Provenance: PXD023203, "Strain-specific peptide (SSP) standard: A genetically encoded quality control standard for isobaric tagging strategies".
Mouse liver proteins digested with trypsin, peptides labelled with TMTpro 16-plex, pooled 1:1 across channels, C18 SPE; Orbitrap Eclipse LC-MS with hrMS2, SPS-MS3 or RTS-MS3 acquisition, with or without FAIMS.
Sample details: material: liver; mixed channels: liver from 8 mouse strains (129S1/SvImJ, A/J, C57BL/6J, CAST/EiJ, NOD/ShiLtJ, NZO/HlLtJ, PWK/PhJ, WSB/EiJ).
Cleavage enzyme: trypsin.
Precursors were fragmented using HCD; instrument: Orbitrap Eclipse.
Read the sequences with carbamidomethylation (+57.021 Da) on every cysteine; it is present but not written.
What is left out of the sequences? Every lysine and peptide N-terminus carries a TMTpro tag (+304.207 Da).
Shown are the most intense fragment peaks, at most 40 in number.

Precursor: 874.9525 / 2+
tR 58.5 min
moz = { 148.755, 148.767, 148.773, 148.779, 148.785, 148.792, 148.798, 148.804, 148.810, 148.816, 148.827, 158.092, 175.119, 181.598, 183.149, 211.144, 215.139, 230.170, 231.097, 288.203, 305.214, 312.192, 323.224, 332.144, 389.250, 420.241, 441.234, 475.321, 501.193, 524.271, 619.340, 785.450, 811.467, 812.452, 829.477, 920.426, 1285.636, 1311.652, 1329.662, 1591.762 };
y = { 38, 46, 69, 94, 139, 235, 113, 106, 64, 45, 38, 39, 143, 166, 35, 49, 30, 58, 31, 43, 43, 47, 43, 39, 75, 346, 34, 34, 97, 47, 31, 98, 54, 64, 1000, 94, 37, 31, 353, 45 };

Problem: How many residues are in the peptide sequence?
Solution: 13 residues.

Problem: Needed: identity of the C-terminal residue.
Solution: Arginine (R).

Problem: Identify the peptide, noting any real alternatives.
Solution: DPSSNDPLTETIR (prob. 0.99)

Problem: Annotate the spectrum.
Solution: {"158.092": "y1-NH3", "175.119": "y1", "183.149": "internal-PL-CO", "211.144": "internal-PL", "215.139": "internal-LT", "231.097": "internal-TE", "288.203": "y2", "305.214": "whole tag", "312.192": "internal-PLT", "332.144": "internal-TET", "389.250": "y3", "420.241": "b1", "441.234": "internal-PLTE", "501.193": "internal-PSSND", "619.340": "y5", "811.467": "y7-H2O", "812.452": "y7-NH3", "829.477": "y7", "920.426": "b6", "1311.652": "y12-H2O", "1329.662": "y12"}

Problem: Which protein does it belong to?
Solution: Murinoglobulin-1 (Mug1, P28665), residues 722 to 734.

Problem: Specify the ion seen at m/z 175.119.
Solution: The annotation at m/z 175.119 is y1, which stands for the last residue (R), charge 1+.

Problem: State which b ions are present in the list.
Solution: b1 and b6.